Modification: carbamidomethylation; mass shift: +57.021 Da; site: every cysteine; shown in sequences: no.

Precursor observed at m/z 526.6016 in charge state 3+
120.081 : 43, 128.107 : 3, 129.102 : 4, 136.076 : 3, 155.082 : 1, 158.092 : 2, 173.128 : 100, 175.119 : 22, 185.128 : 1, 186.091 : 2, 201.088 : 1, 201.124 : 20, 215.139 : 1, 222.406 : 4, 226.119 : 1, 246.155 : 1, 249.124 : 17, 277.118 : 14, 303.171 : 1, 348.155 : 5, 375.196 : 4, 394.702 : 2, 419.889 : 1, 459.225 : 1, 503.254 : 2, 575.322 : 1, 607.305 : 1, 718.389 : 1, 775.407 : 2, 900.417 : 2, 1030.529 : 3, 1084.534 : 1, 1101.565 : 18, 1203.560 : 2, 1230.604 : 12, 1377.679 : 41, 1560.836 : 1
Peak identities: 175.12 (y1); 375.20 (y3); 503.25 (y4); 394.70 (y6^2); 459.23 (y7^2); 1030.53 (y8); 1101.57 (y9); 1230.60 (y10); 1377.68 (y11); 201.12 (b2); 158.09 (y1-17); 900.42 (y7-17); 1084.53 (y9-17); 173.13 (a2); 185.13 (internal AI); 201.09 (internal EA); 249.12 (internal FE-28); 277.12 (internal FE); 348.16 (internal FEA); 120.08 (imm F)
Proposed sequence: SLFEAIEREQAER (confidence 0.99)
Formula: C67H108N20O24
Calculated mass: 1576.7845 Da
Precursor mass error: -1.0 ppm
Share of listed intensity explained: 91%
Backbone bonds with an ion: 9 of 12
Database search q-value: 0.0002
Neutral mass: 1576.783 Da
Residues the ladder does not order: S1-L2, R8-E9, A11-E12

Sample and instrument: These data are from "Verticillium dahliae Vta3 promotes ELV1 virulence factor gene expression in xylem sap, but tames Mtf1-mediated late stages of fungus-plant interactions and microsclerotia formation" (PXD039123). Source organism: Verticillium dahliae JR2. Sample conditions: strain: JR2; material: mycelium; medium: potato dextrose medium; time: 5 days growth; extract: GFP-Trap pull-down eluate. Cleaved with trypsin. The mass spectrometer was Q Exactive HF. Processing: isotope clusters collapsed and converted to charge 1; other peaks left as measured.